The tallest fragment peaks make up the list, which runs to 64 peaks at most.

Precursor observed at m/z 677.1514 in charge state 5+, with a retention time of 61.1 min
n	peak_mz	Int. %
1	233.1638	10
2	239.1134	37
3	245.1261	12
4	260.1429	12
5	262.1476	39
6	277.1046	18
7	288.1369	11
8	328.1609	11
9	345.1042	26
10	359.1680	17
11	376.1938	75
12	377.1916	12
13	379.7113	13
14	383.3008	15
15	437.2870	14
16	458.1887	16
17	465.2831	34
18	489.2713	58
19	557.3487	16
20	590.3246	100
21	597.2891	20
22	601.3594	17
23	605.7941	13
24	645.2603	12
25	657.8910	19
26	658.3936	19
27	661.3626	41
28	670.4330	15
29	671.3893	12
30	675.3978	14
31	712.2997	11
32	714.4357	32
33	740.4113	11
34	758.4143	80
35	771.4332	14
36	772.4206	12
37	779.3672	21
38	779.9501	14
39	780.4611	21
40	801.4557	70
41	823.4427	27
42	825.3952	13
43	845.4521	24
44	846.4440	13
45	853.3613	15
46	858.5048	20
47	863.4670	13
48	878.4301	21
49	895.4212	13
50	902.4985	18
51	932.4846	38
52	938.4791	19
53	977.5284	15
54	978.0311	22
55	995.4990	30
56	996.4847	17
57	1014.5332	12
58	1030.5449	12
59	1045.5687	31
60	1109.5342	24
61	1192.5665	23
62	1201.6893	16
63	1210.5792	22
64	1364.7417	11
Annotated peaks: 262.1476: y(2) +SR, 376.1938: y(3) +N, 489.2713: y(4) +L, 590.3246: y(5) +T, 661.3626: y(6) +A, 758.4143: y(7) +P, 379.7113: y(7)++, 845.4521: y(8) +S, 932.4846: y(9) +S, 1045.5687: y(10) +L, 858.5048: y(15)++, 1030.5449: y(18)++ +DND, 465.2831: b(4), 823.4427: b(7) +PNF, 846.4440: b(22)+++, 245.1261: y(2)-NH3, 359.1680: y(3)-NH3, 740.4113: y(7)-H2O, 1192.5665: b(11)-NH3, 825.3952: b(15)-NH3++, 437.2870: a(4), 239.1134: int. TH, 345.1042: int. DND, 458.1887: int. LDND
Plausible peptides:
1. IITHPNFNGNTLDNDIMLIK[+72.0211]LSSPATLNSR (35%)

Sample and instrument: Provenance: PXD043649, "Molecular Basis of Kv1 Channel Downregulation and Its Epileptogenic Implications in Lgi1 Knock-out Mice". The sample analysed here came from Mus musculus. Sample conditions: extract: anti-Kv1.2 immunoprecipitate (CHAPS-solubilised). Digestion of the proteins employed trypsin. Spectra from Q Exactive.